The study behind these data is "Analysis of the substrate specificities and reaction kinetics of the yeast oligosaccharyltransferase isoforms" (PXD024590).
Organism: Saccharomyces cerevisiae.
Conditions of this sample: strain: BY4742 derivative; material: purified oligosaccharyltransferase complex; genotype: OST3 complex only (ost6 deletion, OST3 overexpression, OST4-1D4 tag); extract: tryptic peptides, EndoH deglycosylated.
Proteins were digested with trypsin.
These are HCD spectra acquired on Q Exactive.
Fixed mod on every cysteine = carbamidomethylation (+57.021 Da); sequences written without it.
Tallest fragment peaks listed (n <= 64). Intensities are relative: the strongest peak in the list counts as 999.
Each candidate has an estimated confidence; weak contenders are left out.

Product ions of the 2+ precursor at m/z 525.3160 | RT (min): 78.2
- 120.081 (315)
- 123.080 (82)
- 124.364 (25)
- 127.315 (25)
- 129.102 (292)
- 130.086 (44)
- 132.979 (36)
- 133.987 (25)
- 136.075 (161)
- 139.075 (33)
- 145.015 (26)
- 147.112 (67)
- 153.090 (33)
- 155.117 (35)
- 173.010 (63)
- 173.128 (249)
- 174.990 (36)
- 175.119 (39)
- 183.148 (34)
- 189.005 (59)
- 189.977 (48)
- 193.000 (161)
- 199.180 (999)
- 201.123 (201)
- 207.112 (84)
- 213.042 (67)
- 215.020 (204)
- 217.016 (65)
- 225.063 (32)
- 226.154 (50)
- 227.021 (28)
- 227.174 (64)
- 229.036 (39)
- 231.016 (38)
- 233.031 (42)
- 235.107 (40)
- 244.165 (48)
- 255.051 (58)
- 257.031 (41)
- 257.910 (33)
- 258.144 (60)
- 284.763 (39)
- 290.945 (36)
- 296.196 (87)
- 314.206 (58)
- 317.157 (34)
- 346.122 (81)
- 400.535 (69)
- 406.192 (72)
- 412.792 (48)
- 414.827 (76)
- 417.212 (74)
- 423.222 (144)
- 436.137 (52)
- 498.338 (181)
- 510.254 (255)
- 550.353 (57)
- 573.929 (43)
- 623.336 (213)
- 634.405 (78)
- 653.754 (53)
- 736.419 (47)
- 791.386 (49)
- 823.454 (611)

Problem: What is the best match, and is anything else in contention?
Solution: LISILSFEK
Match probability: 99%

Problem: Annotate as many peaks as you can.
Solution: 147.112 y1; 423.222 y3; 510.254 y4; 623.336 y5; 736.419 y6; 823.454 y7; 227.174 b2; 314.206 b3; 129.102 y1-H2O; 130.086 y1-NH3; 258.144 y2-H2O; 406.192 y3-NH3; 296.196 b3-H2O; 199.180 a2; 173.128 IS-CO internal; 201.123 IS internal; 207.112 SF-CO internal; 235.107 SF internal; 120.081 imm F

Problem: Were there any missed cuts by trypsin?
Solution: No missed sites.

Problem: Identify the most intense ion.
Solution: m/z 199.180 is identified as a2, representing the first 2 residues (LI), charge 1+, minus CO.